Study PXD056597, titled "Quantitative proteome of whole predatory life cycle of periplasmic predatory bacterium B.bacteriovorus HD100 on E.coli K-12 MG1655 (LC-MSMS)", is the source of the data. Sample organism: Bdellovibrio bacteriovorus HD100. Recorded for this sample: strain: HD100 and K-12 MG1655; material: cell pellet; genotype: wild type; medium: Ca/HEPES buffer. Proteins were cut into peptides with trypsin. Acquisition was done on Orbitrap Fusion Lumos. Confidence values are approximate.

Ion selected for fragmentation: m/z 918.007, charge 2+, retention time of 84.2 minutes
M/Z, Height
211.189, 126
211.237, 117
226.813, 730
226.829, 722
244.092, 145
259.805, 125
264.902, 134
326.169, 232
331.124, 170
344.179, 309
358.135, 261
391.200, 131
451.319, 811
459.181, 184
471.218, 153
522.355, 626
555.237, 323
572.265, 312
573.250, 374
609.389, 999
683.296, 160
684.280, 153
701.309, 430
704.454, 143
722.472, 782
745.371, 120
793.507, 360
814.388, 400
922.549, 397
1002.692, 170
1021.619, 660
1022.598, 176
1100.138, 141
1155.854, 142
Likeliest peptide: [Acetyl]-SLTNDQIVEALSAK[TMTpro] (secure)
Calculated monoisotopic mass: 1834.0008 Da
Intensity explained: 72%
Backbone bonds with an ion: 10 of 13
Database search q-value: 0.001
Stretches of unproven order: S1-T3, N4-D5
Marked peaks: [(609.389, "y3"), (451.319, "y1"), (722.472, "y4"), (1021.619, "y7"), (522.355, "y2"), (701.309, "b6"), (814.388, "b7"), (922.549, "y6"), (573.250, "b5"), (793.507, "y5"), (555.237, "b5-H2O"), (344.179, "b3"), (358.135, "NDQ internal"), (326.169, "b3-H2O"), (459.181, "TNDQ internal"), (331.124, "TND internal"), (683.296, "b6-H2O"), (684.280, "b6-NH3"), (471.218, "NDQI internal"), (244.092, "DQ internal"), (704.454, "y4-H2O")]